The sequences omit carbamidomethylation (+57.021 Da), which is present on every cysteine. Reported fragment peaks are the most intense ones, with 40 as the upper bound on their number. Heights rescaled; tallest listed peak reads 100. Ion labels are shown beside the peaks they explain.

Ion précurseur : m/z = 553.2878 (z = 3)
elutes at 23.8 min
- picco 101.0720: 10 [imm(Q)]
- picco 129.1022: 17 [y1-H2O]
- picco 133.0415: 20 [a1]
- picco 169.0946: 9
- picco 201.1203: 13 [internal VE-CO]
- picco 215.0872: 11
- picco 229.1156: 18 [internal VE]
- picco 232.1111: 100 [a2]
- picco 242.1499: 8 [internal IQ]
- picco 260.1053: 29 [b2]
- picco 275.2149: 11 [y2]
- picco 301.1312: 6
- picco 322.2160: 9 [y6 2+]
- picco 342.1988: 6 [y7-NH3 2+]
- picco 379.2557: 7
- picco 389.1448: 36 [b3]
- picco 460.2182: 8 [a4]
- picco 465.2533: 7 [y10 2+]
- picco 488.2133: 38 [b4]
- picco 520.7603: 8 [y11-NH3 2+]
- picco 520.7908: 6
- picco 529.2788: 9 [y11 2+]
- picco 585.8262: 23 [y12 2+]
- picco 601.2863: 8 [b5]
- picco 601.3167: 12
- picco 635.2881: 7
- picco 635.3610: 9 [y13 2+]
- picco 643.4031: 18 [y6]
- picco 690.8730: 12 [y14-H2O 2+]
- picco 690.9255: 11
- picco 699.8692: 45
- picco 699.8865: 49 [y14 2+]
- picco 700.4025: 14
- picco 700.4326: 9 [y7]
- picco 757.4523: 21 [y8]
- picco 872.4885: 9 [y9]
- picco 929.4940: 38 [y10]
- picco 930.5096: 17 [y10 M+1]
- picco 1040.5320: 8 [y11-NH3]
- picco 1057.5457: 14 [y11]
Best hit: CVEVIQGDGGPGTIKK
Chance of being right: 90%
Other candidates: none close
Formula: C70H120N20O24S | Monoisotopic mass: 1656.8505 Da | Precursor error: -5.4 ppm | Neutral mass: 1656.842 Da | Order not fixed by the main ion series: C1-V2, P11-I14

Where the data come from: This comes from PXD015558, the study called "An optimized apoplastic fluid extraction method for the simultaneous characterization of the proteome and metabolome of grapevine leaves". The sample was taken from Vitis vinifera. Recorded for this sample: material: leaf apoplastic fluid; extract: apoplastic proteins, methanol/ammonium acetate precipitated, in-gel trypsin digest. Cleaved with trypsin. Spectrometer: TripleTOF 6600.